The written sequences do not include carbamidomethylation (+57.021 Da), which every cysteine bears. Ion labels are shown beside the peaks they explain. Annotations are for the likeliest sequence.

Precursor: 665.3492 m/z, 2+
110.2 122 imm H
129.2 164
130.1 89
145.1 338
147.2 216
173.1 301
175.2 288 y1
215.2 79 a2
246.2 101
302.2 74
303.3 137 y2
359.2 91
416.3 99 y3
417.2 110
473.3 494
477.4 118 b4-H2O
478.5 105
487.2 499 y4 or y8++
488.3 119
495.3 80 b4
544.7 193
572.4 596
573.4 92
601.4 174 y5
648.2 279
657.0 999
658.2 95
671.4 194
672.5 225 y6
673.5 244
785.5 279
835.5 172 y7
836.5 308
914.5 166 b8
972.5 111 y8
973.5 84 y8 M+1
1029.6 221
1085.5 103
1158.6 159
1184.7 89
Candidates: {"ELDHYANALKR": "confident, 99%"}
Modified residues: none
Chemical formula: C58H92N18O18
Error: +0.1 ppm
Matched intensity: 28%
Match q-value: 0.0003
From protein: DNA-directed RNA polymerase (SPN3US_0034, G5DEC7)
Protein positions: 335-345
Organism: Salmonella phage
Observed mass: 1328.684 Da

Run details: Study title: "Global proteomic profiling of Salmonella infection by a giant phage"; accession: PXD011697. This sample is of Salmonella phage SPN3US origin. Recorded for this sample: material: cells; medium: M9CA medium with glucose. The protein sample was treated with trypsin for digestion. For these measurements the instrument was Orbitrap Fusion Lumos. Low-resolution MS/MS; allow 0.5 m/z on fragment masses.